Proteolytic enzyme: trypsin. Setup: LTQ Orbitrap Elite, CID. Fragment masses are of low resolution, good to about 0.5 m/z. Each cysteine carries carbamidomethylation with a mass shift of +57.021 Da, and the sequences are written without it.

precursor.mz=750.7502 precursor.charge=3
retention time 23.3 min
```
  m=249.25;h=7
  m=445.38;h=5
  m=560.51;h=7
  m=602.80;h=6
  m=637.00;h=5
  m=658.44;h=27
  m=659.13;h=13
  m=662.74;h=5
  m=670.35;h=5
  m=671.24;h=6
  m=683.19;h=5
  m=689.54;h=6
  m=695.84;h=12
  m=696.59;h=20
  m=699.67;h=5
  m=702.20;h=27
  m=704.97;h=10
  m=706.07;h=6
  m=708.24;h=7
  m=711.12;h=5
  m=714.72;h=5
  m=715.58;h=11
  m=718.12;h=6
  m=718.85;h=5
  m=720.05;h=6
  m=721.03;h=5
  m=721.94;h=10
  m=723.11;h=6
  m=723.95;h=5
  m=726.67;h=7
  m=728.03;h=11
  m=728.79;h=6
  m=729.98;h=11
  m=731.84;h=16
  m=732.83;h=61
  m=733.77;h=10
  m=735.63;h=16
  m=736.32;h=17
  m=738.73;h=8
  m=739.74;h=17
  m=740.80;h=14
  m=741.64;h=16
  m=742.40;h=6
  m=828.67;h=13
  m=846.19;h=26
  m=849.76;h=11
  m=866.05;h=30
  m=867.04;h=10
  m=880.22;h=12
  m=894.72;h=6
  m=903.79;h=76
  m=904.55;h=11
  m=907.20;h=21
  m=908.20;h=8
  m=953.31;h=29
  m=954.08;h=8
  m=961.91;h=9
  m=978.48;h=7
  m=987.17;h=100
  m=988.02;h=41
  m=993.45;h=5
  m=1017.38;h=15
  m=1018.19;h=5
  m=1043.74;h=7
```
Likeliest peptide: GYARPIRAEHLTLPDDVKAK (0.90)
Molecular formula: C100H164N30O29
Precursor error: +0.3 ppm
Stretches of unproven order: G1-I6, A8-L13, P14-D15
Peak identities: 445.38 y4; 560.51 y5; 718.85 y13²⁺; 658.44 b6; 739.74 b13²⁺; 846.19 b15²⁺; 903.79 b16²⁺; 953.31 b17²⁺; 1017.38 b18²⁺; 702.20 b19³⁺